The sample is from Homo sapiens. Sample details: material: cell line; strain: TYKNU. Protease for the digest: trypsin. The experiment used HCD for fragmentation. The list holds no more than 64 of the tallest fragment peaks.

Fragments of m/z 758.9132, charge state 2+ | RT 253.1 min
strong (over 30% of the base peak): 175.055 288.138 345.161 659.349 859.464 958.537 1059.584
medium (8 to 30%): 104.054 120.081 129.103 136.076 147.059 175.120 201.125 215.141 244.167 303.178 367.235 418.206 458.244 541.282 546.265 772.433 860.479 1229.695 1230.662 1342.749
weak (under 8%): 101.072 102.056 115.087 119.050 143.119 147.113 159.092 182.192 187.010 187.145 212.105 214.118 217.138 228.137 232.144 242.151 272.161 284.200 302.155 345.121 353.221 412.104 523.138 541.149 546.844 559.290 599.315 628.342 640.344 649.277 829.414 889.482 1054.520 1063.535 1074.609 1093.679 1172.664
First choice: [+43.0058]-MLGLTVSLIQDAGR
Match confidence: secure, 99%
Modified residues: carbamylation on the N-terminus | Formula: C64H113N19O21S | Calculated mass: 1515.8079 Da | Cleavages seen: 13 of 13 | Taxon: Homo sapiens | Neutral mass: 1515.812 Da | Order not fixed by the main ion series: none
Identified fragments: 101.072 (imm. Q); 104.054 (imm. M); 147.059 (a1); 175.055 (b1); 175.120 (y1); 187.145 (internal LT-CO); 201.125 (internal TV); 215.141 (internal LT); 232.144 (y2); 242.151 (internal IQ); 272.161 (internal GLT); 284.200 (internal LGL); 288.138 (b2); 303.178 (y3); 345.161 (b3); 418.206 (y4); 458.244 (b4); 541.282 (b5-H2O); 546.265 (y5); 559.290 (b5); 640.344 (b6-H2O); 659.349 (y6); 772.433 (y7); 859.464 (y8); 958.537 (y9); 1059.584 (y10); 1172.664 (y11); 1229.695 (y12)